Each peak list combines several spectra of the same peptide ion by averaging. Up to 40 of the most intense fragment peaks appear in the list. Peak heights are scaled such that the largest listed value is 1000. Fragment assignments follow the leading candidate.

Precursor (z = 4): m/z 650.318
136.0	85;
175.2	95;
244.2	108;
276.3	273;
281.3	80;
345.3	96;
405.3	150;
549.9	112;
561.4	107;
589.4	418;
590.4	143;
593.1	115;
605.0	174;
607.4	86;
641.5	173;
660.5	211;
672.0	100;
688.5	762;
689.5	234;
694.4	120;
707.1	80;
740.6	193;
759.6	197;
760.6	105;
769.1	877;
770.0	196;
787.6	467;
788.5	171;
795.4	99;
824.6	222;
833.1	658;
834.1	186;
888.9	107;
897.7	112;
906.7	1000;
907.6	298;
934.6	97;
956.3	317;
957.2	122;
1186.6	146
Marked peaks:
y1+ 175.2
b2+ 244.2
y2+ 276.3
b3+ 345.3
y3+ 405.3
a5+ 561.4
b5+ 589.4
b5+ isotope 590.4
y15+++ 605.0
y5+ 607.4
a6+ 660.5
y11++ 672.0
b6+ 688.5
b6+ isotope 689.5
y6+ 694.4
b12++ 707.1
y12++ 740.6
y13++ 769.1
b7+ 787.6
b7+ isotope 788.5
y7+ 795.4
y14++ 833.1
y15-H2O++ 897.7
y15++ 906.7
b8+ 934.6
y16++ 956.3
y10+ 1186.6
Call: SRTPFVVFQGHRPMYTSSDETR
Confidence in the match: very strong, 99%
Matched intensity: 79% | Backbone bonds with an ion: 16 of 21

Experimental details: organism=Zea mays. Fragmentation: HCD. Low-resolution MS/MS; allow 0.5 m/z on fragment masses.